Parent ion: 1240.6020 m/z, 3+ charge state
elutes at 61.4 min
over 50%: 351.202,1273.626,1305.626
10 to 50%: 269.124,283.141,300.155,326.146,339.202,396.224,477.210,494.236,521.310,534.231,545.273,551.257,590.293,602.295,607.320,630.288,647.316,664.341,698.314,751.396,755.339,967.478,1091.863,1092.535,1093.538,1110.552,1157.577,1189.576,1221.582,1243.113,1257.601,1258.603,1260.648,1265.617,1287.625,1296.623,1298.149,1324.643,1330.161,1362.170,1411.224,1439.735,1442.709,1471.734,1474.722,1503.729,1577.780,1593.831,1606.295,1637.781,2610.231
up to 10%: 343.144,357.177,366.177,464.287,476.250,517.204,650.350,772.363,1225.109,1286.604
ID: GELFGPNGPQLPAPNMLM[+15.9949]MDRIPLM[+15.9949]SETEGLFGK
Reliability: 35%
Close rivals: GELFGPNGPQLPAPNM[+15.9949]LMMDRIPLM[+15.9949]SETEGLFGK (25%); GELFGPNGPQLPAPNMLMM[+15.9949]DRIPLM[+15.9949]SETEGLFGK (25%)
Same sequence; the site is what is uncertain.
From protein: 3-hydroxydecanoyl-[acyl-carrier-protein] dehydratase (fabA, B6ELS3)
Location: 19-52
Organism: Aliivibrio salmonicida
What each peak is (first sequence): 269.124: GPN internal | 283.141: GPQ internal | 300.155: b3 | 326.146: GPNG internal | 339.202: PQL internal | 343.144: PNM internal | 351.202: y3 | 366.177: PNGP internal | 396.224: GPQL internal | 464.287: y4 | 494.236: PNGPQ internal | 521.310: y5 | 607.320: PNGPQL internal | 650.350: y6 | 698.314: b7-NH3 | 751.396: y7 | 755.339: b8-NH3 | 772.363: b8 | 967.478: y9 | 1093.538: b11-NH3 | 1110.552: b11 | 1189.576: y21-CH4SO²⁺ | 1221.582: y21²⁺ | 1260.648: b13-H2O | 1273.626: y23-CH4SO²⁺ | 1296.623: y23-H2O²⁺ | 1305.626: y23²⁺ | 1324.643: y12 | 1330.161: y24-CH4SO²⁺ | 1362.170: y24²⁺ | 1471.734: b15-H2O | 1474.722: y26²⁺ | 1593.831: y14 | 2610.231: y23

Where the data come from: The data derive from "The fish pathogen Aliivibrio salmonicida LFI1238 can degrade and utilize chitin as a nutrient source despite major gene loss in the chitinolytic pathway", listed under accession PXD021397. Species: Aliivibrio salmonicida LFI1238. The study tests whether the fish pathogen Aliivibrio salmonicida LFI1238 can degrade and use chitin despite gene decay in its chitinolytic pathway. Proteomics was done on cultures grown on beta-chitin as the sole carbon source, split into supernatant, cell pellet and substrate-bound fractions, to detect the chitinase and lytic polysaccharide monooxygenases. Conditions of this sample: strain: LFI1238; medium: minimal medium with 1% beta-chitin as sole carbon source; time: mid-exponential phase. Cleavage enzyme: trypsin. Fragment spectra were generated by HCD and measured on Q Exactive.